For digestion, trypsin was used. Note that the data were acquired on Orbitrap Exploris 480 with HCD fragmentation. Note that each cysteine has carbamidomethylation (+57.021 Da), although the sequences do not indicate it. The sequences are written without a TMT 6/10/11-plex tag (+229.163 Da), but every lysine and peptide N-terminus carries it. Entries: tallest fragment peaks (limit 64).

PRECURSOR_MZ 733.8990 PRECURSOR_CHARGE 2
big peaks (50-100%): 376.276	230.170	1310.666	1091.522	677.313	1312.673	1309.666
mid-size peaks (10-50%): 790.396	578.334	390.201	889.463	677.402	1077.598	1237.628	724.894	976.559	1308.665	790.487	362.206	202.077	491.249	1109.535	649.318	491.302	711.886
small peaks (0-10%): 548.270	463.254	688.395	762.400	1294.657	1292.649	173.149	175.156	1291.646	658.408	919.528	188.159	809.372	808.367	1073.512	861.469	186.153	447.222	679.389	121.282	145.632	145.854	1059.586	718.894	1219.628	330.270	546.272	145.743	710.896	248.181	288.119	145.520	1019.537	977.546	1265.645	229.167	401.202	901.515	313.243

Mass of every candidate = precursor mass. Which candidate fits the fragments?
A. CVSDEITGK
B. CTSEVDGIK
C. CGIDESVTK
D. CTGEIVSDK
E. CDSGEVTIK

Selected: D, CTGEIVSDK. b and y ions matched in the spectrum: 4 for A, 6 for B, 5 for C, 15 for D and 4 for E.

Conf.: 99%
Labelled peaks:
376.276 y1
491.302 y2
578.334 y3
677.402 y4
790.487 y5
919.528 y6
976.559 y7
1077.598 y8
390.201 b1
491.249 b2
548.270 b3
677.313 b4
790.396 b5
889.463 b6
1091.522 b8
901.515 y6-H2O
1059.586 y8-H2O
1073.512 b8-H2O
362.206 a1
463.254 a2
649.318 a4
762.400 a5
861.469 a6
724.894 p-H2O^2
288.119 internal TGE
401.202 internal TGEI
230.170 cleaved tag